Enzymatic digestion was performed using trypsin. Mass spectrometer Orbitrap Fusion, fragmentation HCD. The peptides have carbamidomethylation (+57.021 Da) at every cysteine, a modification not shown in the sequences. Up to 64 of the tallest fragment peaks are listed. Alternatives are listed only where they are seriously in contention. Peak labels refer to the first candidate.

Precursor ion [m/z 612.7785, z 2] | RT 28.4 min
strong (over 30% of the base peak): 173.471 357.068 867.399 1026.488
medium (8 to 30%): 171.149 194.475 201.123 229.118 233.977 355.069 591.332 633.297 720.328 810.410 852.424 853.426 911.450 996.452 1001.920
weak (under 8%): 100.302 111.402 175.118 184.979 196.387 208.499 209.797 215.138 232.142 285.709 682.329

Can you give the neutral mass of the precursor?
By the relation M = (m/z − 1.00728) × 2, M is 1223.542 Da.

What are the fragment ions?
175.118	y1 +R
232.142	y2 +G
633.297	y6
720.328	y7 +S
867.399	y8 +F
996.452	y9 +E
229.118	b2 +DL
201.123	a2

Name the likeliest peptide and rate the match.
{"DLEFSNTADGR": "high, 99%"}

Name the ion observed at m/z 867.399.
Identity of m/z 867.399: y8 - the last 8 residues (FSNTADGR), charge 1+.

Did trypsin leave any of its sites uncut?
Missed cleavages: none.